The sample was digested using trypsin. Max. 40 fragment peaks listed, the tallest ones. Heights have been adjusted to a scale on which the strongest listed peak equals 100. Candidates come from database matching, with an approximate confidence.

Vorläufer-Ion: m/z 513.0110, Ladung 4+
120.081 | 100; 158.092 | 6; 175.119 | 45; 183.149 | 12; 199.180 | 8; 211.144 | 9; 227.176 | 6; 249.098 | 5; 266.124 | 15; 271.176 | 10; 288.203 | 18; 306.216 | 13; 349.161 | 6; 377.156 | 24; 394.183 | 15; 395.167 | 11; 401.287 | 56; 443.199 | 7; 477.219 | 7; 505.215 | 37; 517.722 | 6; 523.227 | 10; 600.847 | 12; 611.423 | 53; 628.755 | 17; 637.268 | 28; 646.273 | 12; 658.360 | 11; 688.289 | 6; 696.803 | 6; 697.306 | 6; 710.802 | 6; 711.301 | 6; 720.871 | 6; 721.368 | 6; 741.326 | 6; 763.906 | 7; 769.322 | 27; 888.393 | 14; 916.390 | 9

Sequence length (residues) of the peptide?
It contains 17 residues.

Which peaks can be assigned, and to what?
* 120.08 = F immonium
* 158.09 = y1-NH3
* 175.12 = y1
* 183.15 = int(PL-CO)
* 199.18 = int(LL-CO)
* 211.14 = int(PL)
* 227.18 = int(LL)
* 266.12 = int(QH)
* 271.18 = y2-NH3
* 288.20 = y2
* 306.22 = y5++
* 377.16 = b3-H2O
* 394.18 = int(QHQ)
* 395.17 = b3
* 401.29 = y3
* 443.20 = int(NDGR)
* 477.22 = int(HQPN)
* 505.22 = b4-H2O
* 523.23 = b4
* 600.85 = y10++
* 611.42 = y5
* 637.27 = b11-H2O++
* 646.27 = b11++
* 658.36 = y11++
* 710.80 = b12-H2O++
* 711.30 = b12-NH3++
* 763.91 = y13++

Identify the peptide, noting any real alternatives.
EQHQPNDGRDNFPLLLR
Chance of being right: 99%
Alternative assignments: none close

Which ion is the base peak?
Peak at m/z 120.081, assigned F immonium: the immonium ion of phenylalanine.

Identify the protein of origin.
EFHC1 protein (PTSG_07611, F2UH95, Salpingoeca rosetta), residues 275 to 291.

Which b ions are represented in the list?
b3, b4 and b11.

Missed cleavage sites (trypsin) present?
Yes; the enzyme missed 1, after R9.